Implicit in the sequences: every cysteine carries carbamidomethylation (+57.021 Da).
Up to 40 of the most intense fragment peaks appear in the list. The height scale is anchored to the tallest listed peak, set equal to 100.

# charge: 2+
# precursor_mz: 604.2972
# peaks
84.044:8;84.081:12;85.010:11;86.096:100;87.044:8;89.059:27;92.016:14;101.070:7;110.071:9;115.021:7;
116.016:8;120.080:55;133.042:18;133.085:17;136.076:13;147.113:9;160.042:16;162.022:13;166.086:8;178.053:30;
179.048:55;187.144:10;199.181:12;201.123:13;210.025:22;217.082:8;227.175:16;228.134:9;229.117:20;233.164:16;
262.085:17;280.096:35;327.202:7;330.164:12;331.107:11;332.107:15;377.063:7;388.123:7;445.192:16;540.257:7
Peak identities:
179.048 → y1 +C
280.096 → y2 +T
229.117 → b2 +LD
330.164 → b3 +T
445.192 → b4 +D
262.085 → y2-H2O
201.123 → a2
332.107 → internal DTD
86.096 → L/I immonium
133.042 → C(cam) immonium
Candidate sequences:
1. LDTDILLGSTC (confidence 0.99)
Formula: C50H86N12O20S | Intensity explained: 43% | Protein: Glycerol-3-phosphate phosphatase (Pgp, Q8CHP8) | Position in protein: 262-272 | Protein's organism: Mus musculus | Measured neutral mass: 1206.580 Da | Peptide ends: one end was not made by the enzyme | Residues the ladder does not order: L1-D2, I5-S9

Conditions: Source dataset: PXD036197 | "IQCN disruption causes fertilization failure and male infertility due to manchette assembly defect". organism=Mus musculus. Sample details: strain: C57BL/6J; material: testis; time: 8 weeks of age; extract: calmodulin immunoprecipitation eluate. Digestion enzyme: trypsin. MS/MS acquired on Q Exactive HF. Fragment peaks have been charge-reduced to 1+ wherever their charge could be determined.